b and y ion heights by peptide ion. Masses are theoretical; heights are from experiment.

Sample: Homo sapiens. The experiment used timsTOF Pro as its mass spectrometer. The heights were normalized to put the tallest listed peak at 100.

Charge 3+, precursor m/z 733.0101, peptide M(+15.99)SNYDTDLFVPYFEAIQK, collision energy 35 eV
235.075 32 b2
275.171 31 y2
349.118 24 b3
388.255 26 y3
459.293 51 y4
498.263 100 y8 2+
512.181 29 b4
547.798 52 y9 2+
588.335 47 y5
627.208 33 b5
728.256 19 b6
735.387 29 y12 2+
735.404 63 y6
843.283 66 b7
898.467 35 y7
956.367 55 b8
995.520 36 y8
1094.588 24 y9
1103.435 25 b9
1202.503 27 b10
1241.656 10 y10

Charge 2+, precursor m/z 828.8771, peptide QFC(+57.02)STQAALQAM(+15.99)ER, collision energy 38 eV
276.134 20 b2
304.162 19 y2
436.165 20 b3
451.197 14 y3
522.234 55 y4
523.197 11 b4
624.245 7 b5
650.293 100 y5
752.303 8 b6
763.377 28 y6
823.340 20 b7
834.414 49 y7
894.377 14 b8
905.451 44 y8
1007.461 16 b9
1033.510 15 y9
1134.557 15 y10
1135.520 12 b10
1221.589 14 y11
1353.593 4 b12
1381.620 14 y12
1528.688 9 y13

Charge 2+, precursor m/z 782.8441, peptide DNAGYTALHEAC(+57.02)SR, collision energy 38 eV
493.219 57 y4
622.247 71 b6
622.261 86 y5
693.284 100 b7
759.320 54 y6
872.404 70 y7
943.441 94 y8
1044.489 38 y9
1207.552 19 y10